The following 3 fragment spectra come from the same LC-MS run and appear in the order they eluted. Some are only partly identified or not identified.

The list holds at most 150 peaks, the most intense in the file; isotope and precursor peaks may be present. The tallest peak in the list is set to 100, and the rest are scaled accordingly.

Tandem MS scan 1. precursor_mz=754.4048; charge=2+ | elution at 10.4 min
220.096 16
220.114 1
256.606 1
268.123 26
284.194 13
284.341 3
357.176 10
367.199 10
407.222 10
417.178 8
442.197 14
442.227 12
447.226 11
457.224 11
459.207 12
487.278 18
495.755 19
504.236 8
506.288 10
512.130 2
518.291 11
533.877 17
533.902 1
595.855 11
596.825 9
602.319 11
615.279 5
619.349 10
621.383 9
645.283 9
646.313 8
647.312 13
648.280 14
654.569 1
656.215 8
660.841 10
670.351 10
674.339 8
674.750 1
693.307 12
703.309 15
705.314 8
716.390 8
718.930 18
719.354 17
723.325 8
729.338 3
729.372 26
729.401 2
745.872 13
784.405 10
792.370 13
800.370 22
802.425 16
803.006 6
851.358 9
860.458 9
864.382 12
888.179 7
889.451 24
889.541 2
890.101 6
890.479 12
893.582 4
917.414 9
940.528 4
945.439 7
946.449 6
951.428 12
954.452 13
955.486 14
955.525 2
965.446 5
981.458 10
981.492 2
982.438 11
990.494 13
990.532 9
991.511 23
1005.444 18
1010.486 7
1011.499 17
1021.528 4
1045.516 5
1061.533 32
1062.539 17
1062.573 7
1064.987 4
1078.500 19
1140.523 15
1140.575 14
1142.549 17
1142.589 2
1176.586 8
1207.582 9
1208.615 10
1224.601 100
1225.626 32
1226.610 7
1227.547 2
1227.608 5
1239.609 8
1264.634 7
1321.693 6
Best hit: (cam)-LIYATSSLDSGVPK - favoured
Peak identities: 1224.601 [y12], 1061.533 [y11], 889.451 [y9], 495.755 [y10(2+)], 487.278 [y5], 1062.539 [y11 M+1], 802.425 [y8], 745.872 [precursor-17(2+)], 284.194 [b2], 990.494 [y10], 518.291 [b4], 602.319 [y6], 660.841 [y13-17(2+)], 619.349 [b5], 784.405 [y8-18], 1207.582 [y12-17], 1264.634 [b12], 1021.528 [b9]

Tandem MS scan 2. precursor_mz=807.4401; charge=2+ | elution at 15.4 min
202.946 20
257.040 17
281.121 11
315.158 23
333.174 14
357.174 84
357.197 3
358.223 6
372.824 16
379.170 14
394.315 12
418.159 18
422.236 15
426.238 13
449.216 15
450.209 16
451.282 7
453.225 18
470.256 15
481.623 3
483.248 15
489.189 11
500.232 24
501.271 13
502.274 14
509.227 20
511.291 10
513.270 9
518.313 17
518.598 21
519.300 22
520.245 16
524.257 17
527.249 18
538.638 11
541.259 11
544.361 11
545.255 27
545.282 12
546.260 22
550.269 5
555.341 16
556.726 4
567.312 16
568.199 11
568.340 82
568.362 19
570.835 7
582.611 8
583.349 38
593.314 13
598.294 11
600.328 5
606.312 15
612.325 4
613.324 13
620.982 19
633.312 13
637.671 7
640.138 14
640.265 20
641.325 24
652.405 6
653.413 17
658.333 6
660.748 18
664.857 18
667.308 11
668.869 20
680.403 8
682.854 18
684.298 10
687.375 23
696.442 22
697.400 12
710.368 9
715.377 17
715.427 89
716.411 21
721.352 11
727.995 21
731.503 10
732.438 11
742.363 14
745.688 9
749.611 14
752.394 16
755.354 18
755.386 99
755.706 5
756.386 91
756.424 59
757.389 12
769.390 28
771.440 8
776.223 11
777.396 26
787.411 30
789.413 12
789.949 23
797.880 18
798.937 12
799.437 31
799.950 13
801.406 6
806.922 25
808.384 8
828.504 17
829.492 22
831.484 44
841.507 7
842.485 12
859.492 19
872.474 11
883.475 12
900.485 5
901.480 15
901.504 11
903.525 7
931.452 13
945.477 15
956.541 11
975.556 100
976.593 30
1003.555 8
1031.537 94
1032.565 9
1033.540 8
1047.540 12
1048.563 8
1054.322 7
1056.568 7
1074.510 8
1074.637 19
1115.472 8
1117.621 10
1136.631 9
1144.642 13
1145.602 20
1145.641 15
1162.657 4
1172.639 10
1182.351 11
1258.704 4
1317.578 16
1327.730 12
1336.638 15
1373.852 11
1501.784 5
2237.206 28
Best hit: LDQLIYIPLPDE(cam)K - favoured
Peak identities: 755.386 [y6], 1031.537 [y8], 756.386 [y6 M+1], 357.174 [b3], 583.349 [b5], 545.255 [y4], 641.325 [y5-17], 859.492 [b7], 453.225 [b4-17], 527.249 [y4-18], 1145.641 [y9 M+1], 470.256 [b4], 333.174 [y2], 1144.642 [y9], 798.937 [precursor-17(2+)], 757.389 [y6 M+2], 956.541 [b8], 658.333 [y5]

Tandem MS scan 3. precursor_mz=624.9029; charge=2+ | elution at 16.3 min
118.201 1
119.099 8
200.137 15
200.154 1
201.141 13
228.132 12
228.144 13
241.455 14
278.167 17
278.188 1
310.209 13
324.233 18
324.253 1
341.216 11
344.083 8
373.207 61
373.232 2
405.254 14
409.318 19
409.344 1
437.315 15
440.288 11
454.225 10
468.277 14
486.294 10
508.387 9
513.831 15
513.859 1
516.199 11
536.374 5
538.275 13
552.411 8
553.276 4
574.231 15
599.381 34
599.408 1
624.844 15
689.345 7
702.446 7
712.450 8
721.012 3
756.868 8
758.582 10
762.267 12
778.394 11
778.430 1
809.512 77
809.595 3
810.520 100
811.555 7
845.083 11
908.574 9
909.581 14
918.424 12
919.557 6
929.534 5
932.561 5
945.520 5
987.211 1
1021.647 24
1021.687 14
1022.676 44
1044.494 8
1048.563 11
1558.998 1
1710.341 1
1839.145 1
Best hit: (cam)-GLLVPILLPEK - favoured
Peak identities: 809.512 [y7], 373.207 [y3], 599.381 [y5], 1021.647 [y9], 200.137 [a2], 405.254 [y7(2+)], 468.277 [y4-18], 310.209 [LVP internal], 228.132 [b2], 341.216 [b3], 440.288 [b4], 486.294 [y4], 908.574 [y8], 712.450 [y6]

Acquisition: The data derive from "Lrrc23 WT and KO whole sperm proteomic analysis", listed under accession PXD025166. Organism of origin: Mus musculus. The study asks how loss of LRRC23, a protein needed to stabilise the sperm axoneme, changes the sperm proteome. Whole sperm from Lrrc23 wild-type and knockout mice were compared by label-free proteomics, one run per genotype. Experimental condition: material: sperm; genotype: Lrrc23 knockout; extract: urea lysate, trypsin digest. The sample was digested using trypsin. Source instrument: timsTOF Pro.